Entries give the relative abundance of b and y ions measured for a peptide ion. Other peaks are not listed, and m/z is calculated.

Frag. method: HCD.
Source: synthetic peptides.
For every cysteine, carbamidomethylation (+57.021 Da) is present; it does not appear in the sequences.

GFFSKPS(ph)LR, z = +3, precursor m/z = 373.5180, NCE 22
[
457.728 999 (y7 2+),
384.194 310 (y6 2+),
205.097 220 (b2),
552.254 200 (y4),
340.678 140 (y5 2+),
288.203 100 (y2),
767.381 80 (y6),
680.349 60 (y5),
175.119 40 (y1),
276.631 20 (y4 2+),
284.150 10 (b5 2+),
352.166 10 (b3),
455.201 10 (y3)
]

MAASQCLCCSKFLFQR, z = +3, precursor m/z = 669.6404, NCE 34
[
203.085 999 (b2),
710.398 629 (y5),
1245.587 539 (y9),
759.854 529 (y11 2+),
450.246 500 (y3),
274.122 490 (b3),
175.119 480 (y1),
1085.556 440 (y8),
563.330 410 (y4),
925.525 380 (y7),
623.297 350 (y9 2+),
867.400 340 (y13 2+),
902.918 320 (y14 2+),
679.839 250 (y10 2+),
303.178 230 (y2),
1358.671 230 (y10),
838.493 190 (y6),
938.437 160 (y15 2+),
1518.701 140 (y11),
543.282 90 (y8 2+),
823.884 60 (y12 2+),
361.154 40 (b4)
]

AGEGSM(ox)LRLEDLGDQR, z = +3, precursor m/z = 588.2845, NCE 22
[
753.372 999 (y13 2+),
817.894 330 (y14 2+),
846.404 310 (y15 2+),
818.383 260 (b8),
475.226 190 (y4),
724.862 190 (y12 2+),
730.838 190 (b14 2+),
258.108 180 (b3),
303.178 180 (y2),
129.066 170 (b2),
703.337 150 (y6),
551.286 130 (y9 2+),
607.828 130 (y10 2+),
530.758 120 (b10 2+),
644.814 120 (b12 2+),
681.346 120 (y11 2+),
315.130 50 (b4),
409.695 50 (b8 2+),
466.237 50 (b9 2+),
832.380 50 (y7),
945.464 50 (y8),
418.204 20 (y3),
549.197 20 (b6)
]

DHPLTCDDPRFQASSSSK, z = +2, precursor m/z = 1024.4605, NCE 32
[
1094.559 999 (y10),
253.093 509 (b2),
898.418 330 (y16 2+),
954.362 160 (b8),
1795.828 80 (y16),
350.146 60 (b3),
463.230 60 (b4),
839.335 50 (b7),
966.947 50 (y17 2+),
1484.643 50 (y13),
1585.691 50 (y14),
793.349 40 (y14 2+),
234.145 30 (y2),
495.241 30 (y5),
547.783 30 (y10 2+),
1209.586 30 (y11),
321.177 20 (y3),
408.209 20 (y4),
564.278 20 (b5),
724.308 20 (b6),
1698.775 20 (y15),
566.278 10 (y6),
841.405 10 (y8),
849.891 10 (y15 2+),
1324.613 10 (y12)
]

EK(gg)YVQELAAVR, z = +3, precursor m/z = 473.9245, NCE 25
[
416.262 999 (y4),
658.388 410 (y6),
529.346 400 (y5),
891.421 300 (b6),
345.224 220 (y3),
274.187 90 (y2),
634.320 90 (b4),
175.119 70 (y1),
762.378 70 (b5),
446.214 60 (b6 2+),
372.188 50 (b2),
265.176 40 (y5 2+),
535.251 40 (b3),
786.447 40 (y7),
208.634 30 (y4 2+),
317.663 20 (b4 2+)
]

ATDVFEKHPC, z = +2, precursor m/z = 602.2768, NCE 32
[
276.101 999 (y2),
817.366 519 (y6),
288.119 380 (b3),
413.160 220 (y3),
179.048 180 (y1),
670.298 180 (y5),
1031.462 180 (y8),
458.721 140 (y7 2+),
173.092 130 (b2),
516.234 130 (y8 2+),
541.255 130 (y4),
566.758 130 (y9 2+),
409.187 110 (y6 2+),
916.435 110 (y7),
387.187 100 (b4),
534.256 50 (b5),
928.452 40 (b8)
]

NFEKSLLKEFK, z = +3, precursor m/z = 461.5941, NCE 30
[
294.181 999 (y2),
551.319 819 (y4),
634.866 729 (y10 2+),
664.403 609 (y5),
864.519 599 (y7),
147.113 410 (y1),
423.224 340 (y3),
777.487 230 (y6),
496.811 200 (y8 2+),
432.763 180 (y7 2+),
545.301 160 (b9 2+),
276.163 150 (y4 2+),
332.705 150 (y5 2+),
719.372 120 (b6),
561.332 110 (y9 2+),
519.256 100 (b4),
832.456 90 (b7),
960.551 80 (b8),
992.614 80 (y8),
606.288 70 (b5),
1089.594 60 (b9)
]

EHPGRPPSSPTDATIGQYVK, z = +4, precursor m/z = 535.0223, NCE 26
[
594.325 999 (y5),
267.109 480 (b2),
665.313 440 (b13 2+),
629.794 370 (b12 2+),
715.837 340 (b14 2+),
707.409 260 (y6),
354.208 120 (y6 2+),
808.456 90 (y7),
147.113 70 (y1),
409.245 50 (y3),
473.230 50 (b9 2+),
537.303 50 (y4),
572.281 50 (b11 2+),
246.181 40 (y2),
404.732 40 (y7 2+),
477.560 40 (b14 3+),
577.284 40 (b5),
521.757 20 (b10 2+),
631.303 20 (b18 3+),
864.919 20 (b17 2+),
994.520 20 (y9),
297.666 10 (y5 2+),
443.878 10 (b13 3+),
624.327 10 (y18 3+),
879.493 10 (y8)
]

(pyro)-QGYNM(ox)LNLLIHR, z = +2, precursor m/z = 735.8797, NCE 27
[
312.178 999 (y2),
593.202 809 (b5),
425.262 679 (y3),
765.473 549 (y6),
538.346 460 (y4),
933.413 460 (b8),
175.119 390 (y1),
878.557 310 (y7),
651.430 270 (y5),
446.167 200 (b4),
570.321 170 (y9 2+),
820.329 140 (b7),
513.300 130 (y8 2+),
706.286 120 (b6),
651.853 80 (y10 2+),
1046.498 80 (b9),
1296.641 80 (b11),
1025.592 60 (y8),
332.124 30 (b3),
1159.582 10 (b10)
]